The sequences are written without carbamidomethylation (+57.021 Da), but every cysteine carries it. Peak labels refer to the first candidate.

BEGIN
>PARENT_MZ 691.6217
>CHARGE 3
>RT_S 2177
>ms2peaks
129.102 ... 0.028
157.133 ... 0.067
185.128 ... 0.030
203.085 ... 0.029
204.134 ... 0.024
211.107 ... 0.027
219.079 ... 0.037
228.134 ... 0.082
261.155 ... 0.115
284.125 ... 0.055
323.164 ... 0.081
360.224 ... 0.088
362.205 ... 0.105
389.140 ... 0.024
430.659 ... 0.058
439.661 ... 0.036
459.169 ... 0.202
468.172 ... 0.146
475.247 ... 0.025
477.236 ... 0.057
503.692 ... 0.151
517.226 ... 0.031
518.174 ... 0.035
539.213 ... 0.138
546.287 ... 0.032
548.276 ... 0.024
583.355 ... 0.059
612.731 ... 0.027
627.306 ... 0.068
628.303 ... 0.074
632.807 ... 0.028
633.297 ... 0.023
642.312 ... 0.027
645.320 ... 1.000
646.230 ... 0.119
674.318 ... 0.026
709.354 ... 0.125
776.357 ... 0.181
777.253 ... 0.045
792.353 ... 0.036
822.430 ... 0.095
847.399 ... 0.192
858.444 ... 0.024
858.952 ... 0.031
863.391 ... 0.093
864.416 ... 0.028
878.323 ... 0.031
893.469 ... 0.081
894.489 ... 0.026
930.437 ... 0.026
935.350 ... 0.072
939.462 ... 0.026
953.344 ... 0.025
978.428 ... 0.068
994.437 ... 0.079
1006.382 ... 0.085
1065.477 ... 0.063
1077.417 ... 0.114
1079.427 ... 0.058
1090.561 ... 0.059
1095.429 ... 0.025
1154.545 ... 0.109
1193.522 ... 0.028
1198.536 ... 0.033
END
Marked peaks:
y(2): 261.155
y(3): 362.205
y(4): 477.236
y(5): 548.276
y(6): 645.320
y(6)²⁺: 323.164
y(7): 776.357
y(8): 847.399
y(9): 978.428
b(8): 953.344
b(10): 1095.429
y(1)-H2O: 129.102
y(6)-H2O: 627.306
y(6)-NH3: 628.303
b(4)-H2O: 518.174
b(5)-H2O: 646.230
b(7)-H2O: 878.323
b(8)-H2O: 935.350
b(9)-H2O: 1006.382
b(10)-H2O: 1077.417
internal-AM: 203.085
internal-PAD: 284.125
Best candidate: M[Oxidation]MQEQMTGAAMAMPADTNK 65%; alternatively MM[Oxidation]QEQMTGAAMAMPADTNK 30%
The peaks do not settle the modification site.
Source protein: ER membrane protein complex subunit 3 (EMC3, Q9P0I2)
Protein positions: 198-216
Protein's organism: Homo sapiens
Observed mass: 2071.843 Da

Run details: In terms of species, the sample is from Homo sapiens. For digestion, trypsin was used. Tandem mass spectra were obtained by HCD.